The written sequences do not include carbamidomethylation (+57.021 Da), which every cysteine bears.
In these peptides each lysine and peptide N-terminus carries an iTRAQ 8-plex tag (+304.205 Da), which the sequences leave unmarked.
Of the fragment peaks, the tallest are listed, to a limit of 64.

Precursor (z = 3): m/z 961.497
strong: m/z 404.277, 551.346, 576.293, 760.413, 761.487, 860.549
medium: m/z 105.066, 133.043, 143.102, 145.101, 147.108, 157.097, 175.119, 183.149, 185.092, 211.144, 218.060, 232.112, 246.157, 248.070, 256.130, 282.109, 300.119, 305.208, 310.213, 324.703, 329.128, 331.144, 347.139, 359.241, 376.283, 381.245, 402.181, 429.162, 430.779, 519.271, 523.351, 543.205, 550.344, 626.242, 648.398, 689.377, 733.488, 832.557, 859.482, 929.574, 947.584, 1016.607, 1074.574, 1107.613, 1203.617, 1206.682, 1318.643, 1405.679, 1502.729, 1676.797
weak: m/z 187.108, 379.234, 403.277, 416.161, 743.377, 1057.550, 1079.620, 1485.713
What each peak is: y1+ 175.119; y2+ 246.157; y3+ 359.241; y4+ 519.271; y5+ 576.293; y6+ 689.377; y7+ 760.413; y8+ 859.482; y10+ 1074.574; y11+ 1203.617; y12+ 1318.643; y13+ 1405.679; y14+ 1502.729; y16+ 1676.797; b1+ 404.277; b2+ 551.346; b3+ 648.398; b4+ 761.487; b5+ 860.549; b6+ 947.584; b7+ 1107.613; b8+ 1206.682; y7-NH3+ 743.377; y10-NH3+ 1057.550; y14-NH3+ 1485.713; b6-H2O+ 929.574; a1+ 376.283; a2+ 523.351; a4+ 733.488; a5+ 832.557; a7+ 1079.620; internal SP-CO 157.097; internal PL-CO 183.149; internal SP 185.092; internal VS 187.108; internal PL 211.144; internal GC 218.060; internal SC 248.070; internal PSD-H2O 282.109; internal PSD 300.119; internal PLV 310.213; internal VSC-H2O 329.128; internal LGC 331.144; internal VSC 347.139; internal ALGC 402.181; internal PSDE 429.162; internal PSDEN 543.205; immonium C(cam) 133.043
Peptide matches:
#1 VFPLVSCVSSPSDENTVALGCLAR [0.99]
Molecular formula: C117[13C]7H204N33[15N]O40S2; Calculated mass: 2881.4621 Da; Intensity explained: 86%; Bonds covered: 21 of 23; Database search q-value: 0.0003; Residues the ladder does not order: N15-T16

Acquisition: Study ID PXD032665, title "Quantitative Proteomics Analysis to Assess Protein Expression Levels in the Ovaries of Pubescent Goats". Taxonomy: Capra hircus. Sample conditions: strain: Anhui white goat; material: ovary; itraq mix: prepubertal and pubertal ovaries. Digestion enzyme: trypsin. The spectra were recorded on Q Exactive HF.